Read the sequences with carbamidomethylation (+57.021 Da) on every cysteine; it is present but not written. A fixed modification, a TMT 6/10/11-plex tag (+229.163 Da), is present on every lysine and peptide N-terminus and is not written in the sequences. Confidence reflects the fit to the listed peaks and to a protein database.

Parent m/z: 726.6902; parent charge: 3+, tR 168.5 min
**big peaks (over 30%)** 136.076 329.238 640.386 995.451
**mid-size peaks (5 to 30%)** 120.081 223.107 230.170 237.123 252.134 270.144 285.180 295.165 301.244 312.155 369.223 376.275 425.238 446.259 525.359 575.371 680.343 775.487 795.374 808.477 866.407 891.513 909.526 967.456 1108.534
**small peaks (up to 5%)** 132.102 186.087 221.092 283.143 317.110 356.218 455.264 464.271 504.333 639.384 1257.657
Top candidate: VPVDPATYGQFYGGDSYI (prob. 90%)
Modified residues: only the fixed ones
Molecular formula: C99[13C]4H145N20[15N]O31
Calculated mass: 2177.0520 Da
Explained intensity: 62%
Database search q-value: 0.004
Neutral mass: 2177.049 Da
Ions assigned:
mz,ion
132.10,y1
295.17,y2
329.24,b1
525.36,b3
640.39,b4
808.48,b6
909.53,b7
1257.66,b10
891.51,b7-H2O
301.24,a1
186.09,internal-GQ
221.09,internal-YG
252.13,internal-PAT-H2O
270.14,internal-PAT
312.16,internal-PVD
317.11,internal-GGDS
120.08,Imm-F
136.08,Imm-Y
230.17,cleaved tag

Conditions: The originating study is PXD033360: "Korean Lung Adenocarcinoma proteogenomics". organism=Homo sapiens. Sample conditions: material: lung tissue; clinical group: never-smoker lung adenocarcinoma without EGFR or ALK alteration; extract: tryptic peptides, high-pH reversed-phase fraction, global proteome; fraction: 12. Digestion protease: trypsin. Acquisition details: instrument Q Exactive, fragmentation HCD.